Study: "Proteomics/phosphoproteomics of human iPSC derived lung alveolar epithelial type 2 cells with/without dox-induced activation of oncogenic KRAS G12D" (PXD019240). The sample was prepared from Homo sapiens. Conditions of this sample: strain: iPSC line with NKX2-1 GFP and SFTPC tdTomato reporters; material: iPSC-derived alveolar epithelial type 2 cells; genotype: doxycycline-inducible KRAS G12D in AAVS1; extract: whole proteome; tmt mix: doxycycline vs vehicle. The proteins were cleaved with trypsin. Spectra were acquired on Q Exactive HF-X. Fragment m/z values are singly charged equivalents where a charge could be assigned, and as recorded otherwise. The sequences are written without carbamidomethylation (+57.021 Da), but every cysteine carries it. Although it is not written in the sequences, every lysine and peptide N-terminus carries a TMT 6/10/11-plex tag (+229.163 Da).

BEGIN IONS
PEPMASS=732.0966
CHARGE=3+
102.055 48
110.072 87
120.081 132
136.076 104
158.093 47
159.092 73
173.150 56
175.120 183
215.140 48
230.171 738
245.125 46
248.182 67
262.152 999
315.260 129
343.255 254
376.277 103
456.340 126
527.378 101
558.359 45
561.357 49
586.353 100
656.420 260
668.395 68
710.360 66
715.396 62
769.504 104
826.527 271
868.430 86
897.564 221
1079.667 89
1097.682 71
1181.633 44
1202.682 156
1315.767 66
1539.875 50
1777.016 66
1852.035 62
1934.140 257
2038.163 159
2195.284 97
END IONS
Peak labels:
y1	175.12
y2	262.15
y18	1852.04
b1	343.26
b2	456.34
b3	527.38
b4	656.42
b5	769.50
b6	826.53
b7	897.56
b9	1097.68
y1-NH3	158.09
y2-NH3	245.13
y6-NH3	710.36
y8-NH3	868.43
y11-NH3	1181.63
b9-H2O	1079.67
a1	315.26
internal TL	215.14
imm(E)	102.06
tag ion	230.17
Leading candidate: LLAEIGAVTLVSAPRPDSR
Conf.: confident
PTMs: only the fixed ones
Molecular formula: C94[13C]4H169N26[15N]O29
Cleavages seen: 10 of 18
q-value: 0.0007
From protein: tRNA-splicing endonuclease subunit Sen34 (TSEN34, Q9BSV6)
Organism: Homo sapiens
Residues whose order the peaks leave open: V8-T9, L10-D17